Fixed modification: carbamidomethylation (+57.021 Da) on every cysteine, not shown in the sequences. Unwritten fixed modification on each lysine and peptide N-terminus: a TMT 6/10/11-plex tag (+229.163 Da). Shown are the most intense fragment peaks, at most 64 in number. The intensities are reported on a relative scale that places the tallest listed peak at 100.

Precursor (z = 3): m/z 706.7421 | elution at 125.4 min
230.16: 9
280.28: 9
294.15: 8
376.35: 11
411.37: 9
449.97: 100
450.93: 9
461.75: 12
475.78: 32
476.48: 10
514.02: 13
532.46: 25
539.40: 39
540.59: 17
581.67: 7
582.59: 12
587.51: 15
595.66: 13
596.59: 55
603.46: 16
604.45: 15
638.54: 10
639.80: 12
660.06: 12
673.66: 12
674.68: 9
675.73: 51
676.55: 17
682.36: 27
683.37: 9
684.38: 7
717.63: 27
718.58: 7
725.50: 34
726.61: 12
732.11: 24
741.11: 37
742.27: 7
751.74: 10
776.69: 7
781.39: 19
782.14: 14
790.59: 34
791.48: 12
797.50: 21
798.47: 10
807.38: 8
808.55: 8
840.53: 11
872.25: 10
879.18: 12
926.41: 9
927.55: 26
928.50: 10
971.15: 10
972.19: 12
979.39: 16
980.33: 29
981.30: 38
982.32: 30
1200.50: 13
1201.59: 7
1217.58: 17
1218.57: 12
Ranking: {"KAYELQSDSVYK": 0.99}
Calculated monoisotopic mass: 2117.1977 Da
Precursor mass error: +3.2 ppm
Explained intensity: 37%
Backbone bonds with an ion: 10 of 11
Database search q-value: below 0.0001
From protein: Nebulin (Neb, A0A571BF58)
Protein's organism: Mus musculus
Order not shown by the fragments: A2-Y3
Assigned peaks: [(376.35, "y1"), (539.40, "y2"), (638.54, "y3"), (725.50, "y4"), (840.53, "y5"), (927.55, "y6"), (587.51, "b1"), (294.15, "b1^2+"), (411.37, "b3^2+"), (475.78, "b4^2+"), (532.46, "b5^2+"), (596.59, "b6^2+"), (639.80, "b7^2+"), (741.11, "b9^2+"), (790.59, "b10^2+"), (872.25, "b11^2+"), (732.11, "b9-H2O^2+"), (540.59, "y2 isotope"), (726.61, "y4 isotope"), (928.50, "y6 isotope")]

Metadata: In terms of species, the sample is from Mus musculus. The sample: strain: C57BL/6 background; material: tibialis anterior muscle; health: mixed: healthy and Duchenne muscular dystrophy models; time: 16 weeks of age; multiplexed genotypes: wild type, mdx, mdx52 (3 mice each). Protease for the digest: trypsin. Acquired on Q Exactive with CID. MS2 resolution: low (0.5 m/z tolerance).